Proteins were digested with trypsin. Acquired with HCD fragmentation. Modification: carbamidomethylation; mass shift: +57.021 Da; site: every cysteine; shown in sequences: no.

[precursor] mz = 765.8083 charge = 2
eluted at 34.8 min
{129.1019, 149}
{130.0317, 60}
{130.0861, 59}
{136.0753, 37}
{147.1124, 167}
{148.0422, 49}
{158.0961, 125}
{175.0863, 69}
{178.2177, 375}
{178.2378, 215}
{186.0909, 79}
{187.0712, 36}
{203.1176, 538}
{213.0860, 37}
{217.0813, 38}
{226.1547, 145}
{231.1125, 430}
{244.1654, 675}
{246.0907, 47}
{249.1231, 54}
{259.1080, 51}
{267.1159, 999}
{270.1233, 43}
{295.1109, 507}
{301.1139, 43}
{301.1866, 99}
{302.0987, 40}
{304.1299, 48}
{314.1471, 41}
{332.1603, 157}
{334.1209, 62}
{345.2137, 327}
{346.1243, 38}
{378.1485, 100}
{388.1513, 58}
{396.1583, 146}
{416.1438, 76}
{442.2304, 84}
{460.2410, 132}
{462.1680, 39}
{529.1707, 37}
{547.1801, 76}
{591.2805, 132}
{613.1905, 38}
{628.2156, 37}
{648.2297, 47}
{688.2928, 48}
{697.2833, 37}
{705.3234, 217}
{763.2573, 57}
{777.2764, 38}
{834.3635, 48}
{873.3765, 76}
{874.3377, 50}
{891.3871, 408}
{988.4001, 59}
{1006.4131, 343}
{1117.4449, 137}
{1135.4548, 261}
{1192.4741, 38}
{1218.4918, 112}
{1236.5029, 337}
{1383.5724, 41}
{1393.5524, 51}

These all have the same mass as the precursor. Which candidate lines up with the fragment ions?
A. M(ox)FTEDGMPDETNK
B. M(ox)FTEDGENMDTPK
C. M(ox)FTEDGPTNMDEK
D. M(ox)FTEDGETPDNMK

Answer B: M(ox)FTEDGENMDTPK.

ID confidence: 99%
Identified fragments:
267.1159 → a2
244.1654 → y2
295.1109 → b2
231.1125 → b2-64
891.3871 → y8
1006.4131 → y9
1236.5029 → y11
345.2137 → y3
1135.4548 → y10
705.3234 → y6
147.1124 → y1
332.1603 → b3-64
129.1019 → y1-18
396.1583 → b3
226.1547 → y2-18
1117.4449 → y10-18
591.2805 → y5
460.2410 → y4
1218.4918 → y11-18
378.1485 → b3-18
442.2304 → y4-18
416.1438 → int DGEN
873.3765 → y8-18
988.4001 → y9-18
130.0861 → y1-17
249.1231 → int FT
834.3635 → y7
688.2928 → y6-17
246.0907 → int NM
301.1139 → int GEN
1383.5724 → y12
302.0987 → int EDG
462.1680 → int NMDT
346.1243 → int TED
217.0813 → int DT
187.0712 → int GE